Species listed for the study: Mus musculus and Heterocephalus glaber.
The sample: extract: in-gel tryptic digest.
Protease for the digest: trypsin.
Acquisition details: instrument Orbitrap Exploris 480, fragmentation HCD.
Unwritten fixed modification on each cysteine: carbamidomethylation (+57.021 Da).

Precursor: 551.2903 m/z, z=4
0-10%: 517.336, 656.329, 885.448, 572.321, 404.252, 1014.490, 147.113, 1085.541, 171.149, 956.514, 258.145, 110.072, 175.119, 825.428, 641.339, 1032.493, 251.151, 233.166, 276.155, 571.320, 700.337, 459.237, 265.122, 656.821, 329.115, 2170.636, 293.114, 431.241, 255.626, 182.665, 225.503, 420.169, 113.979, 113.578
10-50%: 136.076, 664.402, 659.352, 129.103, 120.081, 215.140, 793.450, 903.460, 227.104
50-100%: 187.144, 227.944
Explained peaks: 147.113 y1; 276.155 y2; 404.252 y3; 517.336 y4; 664.402 y5; 793.450 y6; 956.514 y7; 656.329 y10++; 215.140 b2; 129.103 y1-H2O; 258.145 y2-H2O; 187.144 a2; 227.104 EP internal; 251.151 IH internal; 293.114 EY internal; 110.072 Imm-H; 120.081 Imm-F; 136.076 Imm-Y
Leading candidate: TIEPIHLSPEEYEFLKEK 99%
Molecular formula: C102H156N22O32 | Calculated mass: 2201.1256 Da | Explained intensity: 57% | Bonds covered: 9 of 17 | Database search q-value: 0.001 | Protein match: Mitochondrial ribonuclease P catalytic subunit (Prorp, Q8JZY4) | Location: 351-368 | Measured neutral mass: 2201.132 Da | Order not fixed by the main ion series: T1-I2, E3-S8, P9-E11